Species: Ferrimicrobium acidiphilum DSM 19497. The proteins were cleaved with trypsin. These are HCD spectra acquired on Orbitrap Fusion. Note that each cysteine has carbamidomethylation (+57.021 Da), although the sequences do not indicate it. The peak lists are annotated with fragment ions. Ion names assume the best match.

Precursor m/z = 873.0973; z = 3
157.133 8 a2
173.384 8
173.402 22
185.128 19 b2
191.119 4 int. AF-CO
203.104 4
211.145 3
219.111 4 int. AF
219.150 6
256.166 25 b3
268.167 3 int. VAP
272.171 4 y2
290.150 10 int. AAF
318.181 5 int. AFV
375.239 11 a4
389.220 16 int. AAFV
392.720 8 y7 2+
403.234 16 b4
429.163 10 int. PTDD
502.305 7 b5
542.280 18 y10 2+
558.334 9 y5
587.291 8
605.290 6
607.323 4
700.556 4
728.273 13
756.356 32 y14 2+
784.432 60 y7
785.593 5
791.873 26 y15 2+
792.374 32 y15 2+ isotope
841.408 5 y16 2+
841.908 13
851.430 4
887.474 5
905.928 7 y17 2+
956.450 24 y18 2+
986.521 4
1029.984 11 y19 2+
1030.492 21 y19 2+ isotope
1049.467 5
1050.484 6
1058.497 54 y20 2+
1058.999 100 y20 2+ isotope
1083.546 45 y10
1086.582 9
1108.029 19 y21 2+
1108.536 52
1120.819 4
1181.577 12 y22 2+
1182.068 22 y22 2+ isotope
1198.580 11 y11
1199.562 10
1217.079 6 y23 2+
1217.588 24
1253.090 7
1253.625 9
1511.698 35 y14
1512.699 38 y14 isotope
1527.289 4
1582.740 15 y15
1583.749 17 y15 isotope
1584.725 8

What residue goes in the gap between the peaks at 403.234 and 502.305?
The separation is 99.071, consistent with valine (V) at residue mass 99.068.

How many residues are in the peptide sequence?
Length: 25 residues.

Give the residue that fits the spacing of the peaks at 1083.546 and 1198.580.
The gap equals 115.034 and corresponds to aspartate (D), which has a residue mass of 115.027.

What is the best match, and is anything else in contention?
IAAFVGFTEVAPTDDPSDPEGTKPR (very strong)

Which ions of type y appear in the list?
y2, y5, y7, y10, y11, y14, y15, y16, y17, y18, y19, y20, y21, y22 and y23.

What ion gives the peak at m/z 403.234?
The ion at m/z 403.234 is b4, corresponding to the first 4 residues (IAAF), charge 1+.